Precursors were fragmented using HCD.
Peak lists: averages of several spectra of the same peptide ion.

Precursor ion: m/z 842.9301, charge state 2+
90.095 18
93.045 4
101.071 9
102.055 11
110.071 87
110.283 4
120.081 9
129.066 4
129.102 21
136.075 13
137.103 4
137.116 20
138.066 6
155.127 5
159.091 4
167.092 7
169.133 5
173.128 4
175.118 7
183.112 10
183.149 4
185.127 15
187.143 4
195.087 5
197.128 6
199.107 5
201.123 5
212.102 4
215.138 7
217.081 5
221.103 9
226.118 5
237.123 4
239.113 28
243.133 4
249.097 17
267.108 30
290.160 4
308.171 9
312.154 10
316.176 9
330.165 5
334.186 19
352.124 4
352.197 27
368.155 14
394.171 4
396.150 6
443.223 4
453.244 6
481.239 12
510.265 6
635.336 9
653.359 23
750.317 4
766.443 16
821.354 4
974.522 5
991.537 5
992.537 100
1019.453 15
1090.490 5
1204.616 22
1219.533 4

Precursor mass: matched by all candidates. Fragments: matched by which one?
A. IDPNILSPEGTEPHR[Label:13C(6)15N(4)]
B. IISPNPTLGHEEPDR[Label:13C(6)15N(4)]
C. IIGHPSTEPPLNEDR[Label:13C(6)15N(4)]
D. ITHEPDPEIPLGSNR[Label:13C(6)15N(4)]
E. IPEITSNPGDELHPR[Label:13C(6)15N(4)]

ITHEPDPEIPLGSNR[Label:13C(6)15N(4)], labeled D.

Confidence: 99%
Labelled peaks:
  185.127 y1
  443.223 y4
  653.359 y6
  766.443 y7
  992.537 y9
  1204.616 y11
  215.138 b2
  352.197 b3
  481.239 b4
  974.522 y9-H2O
  197.128 b2-H2O
  334.186 b3-H2O
  187.143 a2
  453.244 a4
  221.103 TH-H2O internal
  239.113 TH internal
  243.133 EI internal
  249.097 HE-H2O internal
  267.108 HE internal
  368.155 THE internal
  102.055 imm(E)
  110.071 imm(H)